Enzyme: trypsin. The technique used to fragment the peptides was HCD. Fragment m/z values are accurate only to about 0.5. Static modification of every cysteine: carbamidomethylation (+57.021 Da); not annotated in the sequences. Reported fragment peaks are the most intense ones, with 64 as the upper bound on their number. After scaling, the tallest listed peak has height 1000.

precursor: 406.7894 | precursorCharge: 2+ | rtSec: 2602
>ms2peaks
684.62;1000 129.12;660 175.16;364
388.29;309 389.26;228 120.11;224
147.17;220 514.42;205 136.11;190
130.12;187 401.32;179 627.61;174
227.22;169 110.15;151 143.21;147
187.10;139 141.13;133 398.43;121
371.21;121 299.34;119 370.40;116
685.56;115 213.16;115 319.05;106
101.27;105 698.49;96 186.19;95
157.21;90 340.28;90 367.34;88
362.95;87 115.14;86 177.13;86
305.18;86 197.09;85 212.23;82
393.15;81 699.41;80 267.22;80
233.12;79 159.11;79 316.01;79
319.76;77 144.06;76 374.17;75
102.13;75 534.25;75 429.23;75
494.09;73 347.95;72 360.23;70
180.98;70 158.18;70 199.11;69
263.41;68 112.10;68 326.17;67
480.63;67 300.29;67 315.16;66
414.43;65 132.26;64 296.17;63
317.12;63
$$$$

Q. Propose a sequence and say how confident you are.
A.
1. KGIILLR (very strong)

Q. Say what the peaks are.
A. 684.62 (y6) | 175.16 (y1) | 514.42 (y4) | 401.32 (y3) | 627.61 (y5) | 299.34 (b3) | 685.56 (y6 M+1) | 101.27 (a1) | 186.19 (b2) | 157.21 (y1-H2O)